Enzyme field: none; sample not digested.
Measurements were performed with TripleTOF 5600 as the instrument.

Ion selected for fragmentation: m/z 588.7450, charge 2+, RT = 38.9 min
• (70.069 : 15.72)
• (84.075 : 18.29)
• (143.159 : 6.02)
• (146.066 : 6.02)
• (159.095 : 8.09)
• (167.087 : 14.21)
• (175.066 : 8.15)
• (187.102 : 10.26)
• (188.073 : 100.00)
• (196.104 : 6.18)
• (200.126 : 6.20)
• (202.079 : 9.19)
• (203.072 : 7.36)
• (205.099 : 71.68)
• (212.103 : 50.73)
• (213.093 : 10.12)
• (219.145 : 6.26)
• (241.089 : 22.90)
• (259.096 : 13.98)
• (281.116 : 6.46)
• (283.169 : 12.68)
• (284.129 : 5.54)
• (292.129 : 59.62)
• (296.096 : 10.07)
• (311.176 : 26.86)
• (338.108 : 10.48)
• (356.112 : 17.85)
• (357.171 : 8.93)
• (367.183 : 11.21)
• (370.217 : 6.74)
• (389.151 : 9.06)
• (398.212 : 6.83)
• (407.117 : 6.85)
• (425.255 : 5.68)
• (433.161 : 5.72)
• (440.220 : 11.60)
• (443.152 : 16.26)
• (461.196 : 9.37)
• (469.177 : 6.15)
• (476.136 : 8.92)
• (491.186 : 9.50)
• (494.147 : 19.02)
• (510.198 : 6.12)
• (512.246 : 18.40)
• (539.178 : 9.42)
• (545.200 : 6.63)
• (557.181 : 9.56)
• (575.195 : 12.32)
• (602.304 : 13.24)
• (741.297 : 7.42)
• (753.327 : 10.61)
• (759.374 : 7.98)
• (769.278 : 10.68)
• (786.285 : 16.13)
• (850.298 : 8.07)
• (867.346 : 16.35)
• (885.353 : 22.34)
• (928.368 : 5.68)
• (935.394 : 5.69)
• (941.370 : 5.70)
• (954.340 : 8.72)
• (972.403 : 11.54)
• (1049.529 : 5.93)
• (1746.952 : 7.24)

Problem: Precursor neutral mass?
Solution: Using (m/z − 1.00728) × 2, the mass is 1175.475 Da.

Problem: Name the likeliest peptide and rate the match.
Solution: EEDSNPNVSW (99%)

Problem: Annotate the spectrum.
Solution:
ion	m/z
y_1	205.099
y_2	292.129
y_5	602.304
b_2	259.096
b_5	575.195
b_7	786.285
b_8	885.353
b_9	972.403
b_3-H2O	356.112
b_5-H2O	557.181
b_7-NH3	769.278
b_8-H2O	867.346
imm W	159.095